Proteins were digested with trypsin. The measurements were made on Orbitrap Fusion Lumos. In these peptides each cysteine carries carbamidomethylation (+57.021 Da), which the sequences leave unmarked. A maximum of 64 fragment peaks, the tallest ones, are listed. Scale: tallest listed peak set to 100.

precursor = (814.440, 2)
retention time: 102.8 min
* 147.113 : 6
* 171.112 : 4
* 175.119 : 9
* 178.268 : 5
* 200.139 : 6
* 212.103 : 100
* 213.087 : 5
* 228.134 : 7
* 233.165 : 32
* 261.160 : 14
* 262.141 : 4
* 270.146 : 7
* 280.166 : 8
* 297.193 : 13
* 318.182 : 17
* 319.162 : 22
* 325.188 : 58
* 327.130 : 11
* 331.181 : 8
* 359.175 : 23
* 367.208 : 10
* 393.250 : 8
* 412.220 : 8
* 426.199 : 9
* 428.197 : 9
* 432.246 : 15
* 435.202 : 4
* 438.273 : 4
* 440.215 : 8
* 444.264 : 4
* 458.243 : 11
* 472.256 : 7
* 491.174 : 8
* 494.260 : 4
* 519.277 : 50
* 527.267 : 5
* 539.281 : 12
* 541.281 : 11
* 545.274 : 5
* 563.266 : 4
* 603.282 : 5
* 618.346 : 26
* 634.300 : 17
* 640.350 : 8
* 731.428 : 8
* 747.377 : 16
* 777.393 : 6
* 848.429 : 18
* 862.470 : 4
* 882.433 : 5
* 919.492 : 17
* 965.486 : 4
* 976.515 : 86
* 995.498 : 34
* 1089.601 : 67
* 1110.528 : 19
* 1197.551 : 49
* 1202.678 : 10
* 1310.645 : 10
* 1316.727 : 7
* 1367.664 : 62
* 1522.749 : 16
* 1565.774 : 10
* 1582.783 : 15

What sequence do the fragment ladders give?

For precursor m/z 814.440 and charge 2+: neutral mass 1626.865 Da.

y series | from C-terminus | start H2O + H+ (19.018):
y1 147.113: +128.095 = K
y2 262.141: +115.028 = D
y3 319.162: +57.021 = G
y4 432.246: +113.084 = L/I
y5 519.277: +87.031 = S
y6 618.346: +99.069 = V
y7 731.428: +113.082 = L/I
y8 862.470: +131.042 = M
y9 919.492: +57.022 = G
y10 976.515: +57.023 = G
y11 1089.601: +113.086 = L/I
y12 1202.678: +113.077 = L/I
y13 1316.727: +114.049 = N
MH+ - last y ion: 311.15 = unidentified residues

Starting from a proton (1.007), the b series reads from the N-terminus:
b ion 426.199: +425.192 = unidentified residues
b ion 539.281: +113.082 = L/I

These singly charged ions give only part of the sequence: <gap 311.15>NLLGGMLVSLGDK. Read L as L or I.

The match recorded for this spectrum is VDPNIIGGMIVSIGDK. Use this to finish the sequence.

311.15 = VDP (calculated 311.148)
Whole peptide: calculated 1626.865 Da, measured 1626.865.

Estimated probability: 0.99
Marked peaks: 976.515 -> y10; 1089.601 -> y11; 325.188 -> internal-PNI; 519.277 -> y5; 618.346 -> y6; 359.175 -> internal-IGGM; 319.162 -> y3; 919.492 -> y9; 432.246 -> y4; 539.281 -> b5; 327.130 -> internal-DPN; 1202.678 -> y12; 426.199 -> b4; 440.215 -> internal-DPNI; 731.428 -> y7; 1316.727 -> y13; 228.134 -> internal-IGG; 147.113 -> y1; 438.273 -> internal-PNII; 262.141 -> y2; 862.470 -> y8
Further peaks fit a co-eluting peptide: FIGLSDFTIAQMER, 2+, precursor 814.41. Ions: 175.119 -> y1; 261.160 -> b2; 318.182 -> b3; 435.202 -> y3; 634.300 -> y5; 848.429 -> y7; 995.498 -> y8; 1110.528 -> y9; 1197.551 -> y10; 1310.645 -> y11; 1367.664 -> y12